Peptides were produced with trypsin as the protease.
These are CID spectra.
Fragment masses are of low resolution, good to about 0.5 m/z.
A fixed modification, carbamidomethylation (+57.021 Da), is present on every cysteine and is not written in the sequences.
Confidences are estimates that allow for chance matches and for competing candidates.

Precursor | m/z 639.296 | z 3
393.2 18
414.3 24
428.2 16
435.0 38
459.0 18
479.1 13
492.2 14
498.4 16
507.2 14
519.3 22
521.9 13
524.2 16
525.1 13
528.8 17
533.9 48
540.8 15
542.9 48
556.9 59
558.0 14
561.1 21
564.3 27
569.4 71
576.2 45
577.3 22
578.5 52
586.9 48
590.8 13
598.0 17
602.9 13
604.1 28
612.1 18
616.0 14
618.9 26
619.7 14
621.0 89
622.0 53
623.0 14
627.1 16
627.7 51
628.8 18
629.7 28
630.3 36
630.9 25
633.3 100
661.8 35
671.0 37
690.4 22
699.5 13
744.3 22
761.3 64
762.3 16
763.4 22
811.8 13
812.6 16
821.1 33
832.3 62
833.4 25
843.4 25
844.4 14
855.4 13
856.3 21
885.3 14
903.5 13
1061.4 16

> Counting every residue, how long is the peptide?
19 residues long.

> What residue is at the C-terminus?
Residue: lysine (K).

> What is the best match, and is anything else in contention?
YSEHQPIGTAAQGGGADEK
Conf.: 0.99

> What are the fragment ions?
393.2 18 unassigned
414.3 24 unassigned
428.2 16 b7²⁺
435.0 38 unassigned
459.0 18 unassigned
479.1 13 unassigned
492.2 14 unassigned
498.4 16 unassigned
507.2 14 unassigned
519.3 22 y5
521.9 13 unassigned
524.2 16 unassigned
525.1 13 unassigned
528.8 17 unassigned
533.9 48 b10-H2O²⁺
540.8 15 unassigned
542.9 48 b10²⁺
556.9 59 unassigned
558.0 14 unassigned
561.1 21 unassigned
564.3 27 unassigned
569.4 71 b11-H2O²⁺
576.2 45 y6
577.3 22 y6 iso1
578.5 52 b11²⁺
586.9 48 unassigned
590.8 13 unassigned
598.0 17 unassigned
602.9 13 unassigned
604.1 28 unassigned
612.1 18 unassigned
616.0 14 unassigned
618.9 26 unassigned
619.7 14 unassigned
621.0 89 unassigned
622.0 53 unassigned
623.0 14 unassigned
627.1 16 unassigned
627.7 51 unassigned
628.8 18 unassigned
629.7 28 unassigned
630.3 36 unassigned
630.9 25 unassigned
633.3 100 y7
661.8 35 unassigned
671.0 37 b13²⁺
690.4 22 unassigned
699.5 13 b14²⁺
744.3 22 y8-NH3
761.3 64 y8
762.3 16 y8 iso1
763.4 22 b16²⁺
811.8 13 unassigned
812.6 16 unassigned
821.1 33 b17²⁺
832.3 62 y9
833.4 25 unassigned
843.4 25 unassigned
844.4 14 unassigned
855.4 13 b7
856.3 21 unassigned
885.3 14 b18²⁺ or y10-H2O
903.5 13 y10
1061.4 16 y12

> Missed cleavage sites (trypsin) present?
Count: 0.

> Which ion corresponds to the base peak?
The ion observed at m/z 633.3 is y7. It represents the last 7 residues (GGGADEK), charge 1+.

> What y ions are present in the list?
y5, y6, y7, y8, y9, y10 and y12.